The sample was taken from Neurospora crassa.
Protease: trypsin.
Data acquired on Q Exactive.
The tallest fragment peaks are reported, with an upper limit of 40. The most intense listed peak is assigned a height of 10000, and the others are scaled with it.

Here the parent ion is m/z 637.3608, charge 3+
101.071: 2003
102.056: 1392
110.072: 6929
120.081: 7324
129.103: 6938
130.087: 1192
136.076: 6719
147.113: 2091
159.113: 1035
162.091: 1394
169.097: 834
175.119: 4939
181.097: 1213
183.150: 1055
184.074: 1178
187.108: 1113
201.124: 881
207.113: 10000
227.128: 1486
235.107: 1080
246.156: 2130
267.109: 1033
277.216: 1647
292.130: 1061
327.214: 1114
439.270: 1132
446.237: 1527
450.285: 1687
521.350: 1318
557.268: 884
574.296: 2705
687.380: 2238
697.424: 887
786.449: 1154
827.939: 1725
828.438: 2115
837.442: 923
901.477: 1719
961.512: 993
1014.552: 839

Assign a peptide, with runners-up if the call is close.
KVLEVQQALDVIQAEAR
P(correct): 99%
Also possible: none close

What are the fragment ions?
175.119,y1
246.156,y2
446.237,y4
574.296,y5
687.380,y6
786.449,y7
901.477,y8
1014.552,y9
697.424,b6
557.268,y5-NH3
101.071,immonium Q
102.056,immonium E

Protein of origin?
MICOS complex subunit mic60 (mic60, Q7SFD8), residues 649 to 665.

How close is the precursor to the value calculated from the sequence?
By calculation the m/z is 637.3617, which means an error of -1.4 ppm.